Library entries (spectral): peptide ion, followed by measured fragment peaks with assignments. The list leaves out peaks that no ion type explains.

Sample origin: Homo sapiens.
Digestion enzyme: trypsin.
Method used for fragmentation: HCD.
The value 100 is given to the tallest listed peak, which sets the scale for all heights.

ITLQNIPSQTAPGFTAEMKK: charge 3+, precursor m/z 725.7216
* 120.081/15 = imm F
* 129.103/23 = y1-H2O
* 147.113/16 = y1
* 187.145/28 = a2
* 197.129/15 = b2-H2O
* 215.139/36 = b2
* 295.140/15 = PSQ-H2O internal
* 310.212/15 = b3-H2O
* 313.151/12 = PSQ internal
* 356.193/23 = LQN internal
* 414.199/10 = PSQT internal
* 469.279/8 = LQNI internal
* 485.236/9 = PSQTA internal
* 535.293/9 = y4
* 553.302/11 = b5-NH3
* 570.323/20 = b5
* 603.276/12 = PGFTAE internal
* 665.399/9 = b6-H2O
* 666.383/15 = b6-NH3
* 683.410/26 = b6
* 707.376/9 = y6
* 911.465/14 = y8
* 1008.520/100 = y9
* 1079.560/14 = y10
* 1180.605/12 = y11
* 1492.750/15 = y14
* 1493.761/18 = y14+i
Confidence: 0.99

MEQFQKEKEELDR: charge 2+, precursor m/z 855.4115
* 101.071/37 = imm Q
* 104.053/11 = imm M
* 120.081/11 = imm F
* 175.118/100 = y1
* 233.095/20 = a2
* 257.161/8 = QK internal
* 261.090/28 = b2
* 276.134/16 = QF internal
* 290.145/13 = y2
* 389.148/67 = b3
* 403.230/29 = y3
* 404.191/9 = QFQ internal
* 508.222/11 = a4
* 532.272/27 = y4
* 536.214/15 = b4
* 587.804/5 = y9^2
* 664.274/12 = b5
* 716.360/16 = y11-H2O^2
* 716.858/50 = y11-NH3^2
* 725.367/61 = y11^2
* 772.380/4 = y6-NH3
* 780.885/8 = y12-H2O^2
* 789.407/52 = y6
* 789.885/24 = y12^2
* 846.408/25 = parent-H2O^2
* 846.901/55 = parent-NH3^2
* 847.400/62 = parent-NH3^2+i
* 900.442/9 = y7-H2O
* 903.396/4 = b7-H2O
* 918.450/77 = y7
* 921.412/20 = b7
* 1046.544/73 = y8
* 1049.508/9 = b8
* 1156.584/4 = y9-H2O
* 1157.579/13 = y9-NH3
* 1160.543/9 = b9-H2O
* 1174.600/43 = y9
* 1307.590/12 = b10
* 1321.670/38 = y10
* 1449.731/8 = y11
* 1535.702/29 = b12
Confidence: 0.99

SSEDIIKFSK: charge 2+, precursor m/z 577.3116
* 120.082/37 = imm F
* 129.103/88 = y1-H2O
* 130.087/100 = y1-NH3
* 147.077/56 = a2
* 147.114/32 = y1
* 157.062/27 = b2-H2O
* 175.073/53 = b2
* 217.082/11 = SE internal
* 234.146/37 = y2
* 242.187/14 = IK internal
* 245.079/15 = ED internal
* 286.103/25 = b3-H2O
* 332.110/24 = SED internal
* 381.215/60 = y3
* 401.131/11 = b4-H2O
* 419.142/52 = b4
* 481.273/31 = y8-H2O^2
* 490.276/32 = y8^2
* 509.311/60 = y4
* 532.222/13 = b5
* 533.794/37 = y9^2
* 568.305/29 = parent-H2O^2
* 622.393/84 = y5
* 735.477/26 = y6
* 850.505/78 = y7
* 979.547/47 = y8
Confidence: 0.99